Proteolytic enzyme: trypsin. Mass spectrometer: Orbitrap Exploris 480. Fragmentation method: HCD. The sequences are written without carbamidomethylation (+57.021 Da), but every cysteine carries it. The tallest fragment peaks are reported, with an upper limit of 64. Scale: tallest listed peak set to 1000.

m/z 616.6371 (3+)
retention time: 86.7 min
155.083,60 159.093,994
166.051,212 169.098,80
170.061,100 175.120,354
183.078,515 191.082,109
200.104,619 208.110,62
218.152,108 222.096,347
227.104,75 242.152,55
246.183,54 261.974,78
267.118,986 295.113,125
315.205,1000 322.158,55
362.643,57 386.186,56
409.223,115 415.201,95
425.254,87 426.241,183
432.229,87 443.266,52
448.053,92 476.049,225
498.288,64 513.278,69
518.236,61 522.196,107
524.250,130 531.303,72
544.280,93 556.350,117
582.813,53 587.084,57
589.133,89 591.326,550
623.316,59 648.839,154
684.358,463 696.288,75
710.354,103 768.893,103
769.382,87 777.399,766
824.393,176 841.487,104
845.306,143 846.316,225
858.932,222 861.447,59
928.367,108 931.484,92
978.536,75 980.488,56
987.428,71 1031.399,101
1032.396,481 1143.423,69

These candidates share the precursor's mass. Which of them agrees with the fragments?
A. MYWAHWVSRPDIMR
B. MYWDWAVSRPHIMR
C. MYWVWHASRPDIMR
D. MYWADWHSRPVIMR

Answer: D
For the b and y ions, the match counts are 6 for A, 6 for B, 5 for C and 8 for D.

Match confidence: very strong, 99%
Fragment ions:
Imm-W 159.093
a(2) 267.118
y(12) 2+ 777.399
y(9) 2+ 591.326
y(11) 2+ 684.358
y(1) 175.120
y(13) 2+ 858.932
y(10) 2+ 648.839
b(2) 295.113
y(8)-NH3 978.536
y(8) 2+ 498.288
y(9)-NH3 2+ 582.813